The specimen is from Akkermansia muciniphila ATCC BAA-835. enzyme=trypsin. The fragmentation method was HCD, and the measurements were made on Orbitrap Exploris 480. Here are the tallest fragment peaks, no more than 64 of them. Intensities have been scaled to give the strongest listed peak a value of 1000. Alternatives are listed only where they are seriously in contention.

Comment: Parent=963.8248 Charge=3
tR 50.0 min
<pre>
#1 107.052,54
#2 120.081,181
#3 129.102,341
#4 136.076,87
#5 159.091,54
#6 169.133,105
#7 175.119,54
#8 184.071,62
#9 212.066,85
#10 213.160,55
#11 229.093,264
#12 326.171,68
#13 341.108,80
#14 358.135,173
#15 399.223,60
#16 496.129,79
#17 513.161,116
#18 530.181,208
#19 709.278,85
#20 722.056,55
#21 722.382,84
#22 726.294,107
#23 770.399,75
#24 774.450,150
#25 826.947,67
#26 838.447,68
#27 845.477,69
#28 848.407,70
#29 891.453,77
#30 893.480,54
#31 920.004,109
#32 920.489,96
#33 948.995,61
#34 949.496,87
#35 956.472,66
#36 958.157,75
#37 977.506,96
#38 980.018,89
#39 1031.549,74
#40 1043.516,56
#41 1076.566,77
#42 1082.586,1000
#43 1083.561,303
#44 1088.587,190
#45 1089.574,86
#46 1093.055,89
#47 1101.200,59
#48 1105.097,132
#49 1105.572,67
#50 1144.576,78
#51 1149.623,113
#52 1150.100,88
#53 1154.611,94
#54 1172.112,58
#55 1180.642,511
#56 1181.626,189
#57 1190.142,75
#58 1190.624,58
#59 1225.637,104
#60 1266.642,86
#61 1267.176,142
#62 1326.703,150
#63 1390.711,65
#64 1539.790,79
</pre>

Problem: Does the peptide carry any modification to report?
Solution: The answer is no.

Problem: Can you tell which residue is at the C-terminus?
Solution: R, arginine.

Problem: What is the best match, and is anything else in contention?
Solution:
- NNEGDPVPLDSVINVTHGWAPEFLIR | 99%

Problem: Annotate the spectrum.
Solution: 1082.586 y19^2+, 1180.642 y21^2+, 229.093 b2, 530.181 b5, 1088.587 y9, 120.081 imm. F, 358.135 b3, 774.450 y6, 1326.703 y11, 513.161 b5-NH3, 920.004 y16^2+, 726.294 b7, 1225.637 y10, 977.506 y17^2+, 1266.642 y23^2+, 212.066 b2-NH3, 709.278 b7-NH3, 341.108 b3-NH3, 1539.790 y13, 958.157 precursor-NH3^3+, 770.399 y13^2+, 1031.549 y8, 845.477 y7, 326.171 internal-PLD, 826.947 y14^2+, 1172.112 y21-NH3^2+, 213.160 internal-VI, 175.119 y1, 159.091 imm. W

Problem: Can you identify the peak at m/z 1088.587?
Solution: m/z 1088.587 represents y9, namely the last 9 residues (GWAPEFLIR), charge 1+.

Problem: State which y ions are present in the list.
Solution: y1, y6, y7, y8, y9, y10, y11, y13, y14, y16, y17, y19, y21 and y23.

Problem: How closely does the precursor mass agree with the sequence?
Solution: The calculated value is m/z 963.8225, and the resulting error is +2.4 ppm.